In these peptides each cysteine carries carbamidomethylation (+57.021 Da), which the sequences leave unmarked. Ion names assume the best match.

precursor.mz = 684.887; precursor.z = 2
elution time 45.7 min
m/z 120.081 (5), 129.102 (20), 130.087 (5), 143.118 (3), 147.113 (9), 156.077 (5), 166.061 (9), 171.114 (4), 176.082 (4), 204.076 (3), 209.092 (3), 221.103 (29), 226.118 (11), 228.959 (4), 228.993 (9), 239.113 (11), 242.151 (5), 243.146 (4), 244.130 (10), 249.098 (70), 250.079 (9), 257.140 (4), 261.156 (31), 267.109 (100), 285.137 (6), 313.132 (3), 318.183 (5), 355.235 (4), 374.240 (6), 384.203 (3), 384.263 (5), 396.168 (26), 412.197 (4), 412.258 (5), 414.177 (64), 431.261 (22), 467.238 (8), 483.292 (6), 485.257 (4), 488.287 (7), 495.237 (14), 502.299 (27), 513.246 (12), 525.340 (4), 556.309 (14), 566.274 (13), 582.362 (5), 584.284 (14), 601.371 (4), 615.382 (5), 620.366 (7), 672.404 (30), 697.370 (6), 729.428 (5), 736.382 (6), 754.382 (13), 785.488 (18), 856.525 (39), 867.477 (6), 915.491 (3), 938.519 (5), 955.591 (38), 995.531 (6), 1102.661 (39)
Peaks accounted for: 120.081 is imm F; 129.102 is y1-H2O; 130.087 is y1-NH3; 143.118 is internal VA-CO; 147.113 is y1; 171.114 is internal VA; 239.113 is a2; 242.151 is internal ALG; 243.146 is y2-H2O; 244.130 is y2-NH3; 249.098 is b2-H2O; 257.140 is internal HF-CO; 261.156 is y2; 267.109 is b2; 285.137 is internal HF; 318.183 is internal FVA; 355.235 is internal ALGI; 374.240 is y3; 384.203 is internal HFV; 396.168 is b3-H2O; 414.177 is b3; 431.261 is y4; 495.237 is b4-H2O; 502.299 is y5; 513.246 is b4; 566.274 is b5-H2O; 584.284 is b5; 615.382 is y6; 620.366 is y12²⁺; 672.404 is y7; 697.370 is b6; 736.382 is b7-H2O; 754.382 is b7; 785.488 is y8; 856.525 is y9; 867.477 is b8; 955.591 is y10; 995.531 is b10; 1102.661 is y11
Suggested sequence: EHFVALGIAGINK
Confidence: 99%
Modified residues: none
Formula: C63H101N17O17
Calculated monoisotopic mass: 1367.7561 Da
Bond coverage: 12 of 12
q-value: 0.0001
Order not fixed by the main ion series: none

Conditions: Recorded for this sample: organism: Metallosphaera javensis; material: whole cells; treatment: none (host monoculture). Enzyme: trypsin. Measured on Orbitrap Exploris 480 (HCD).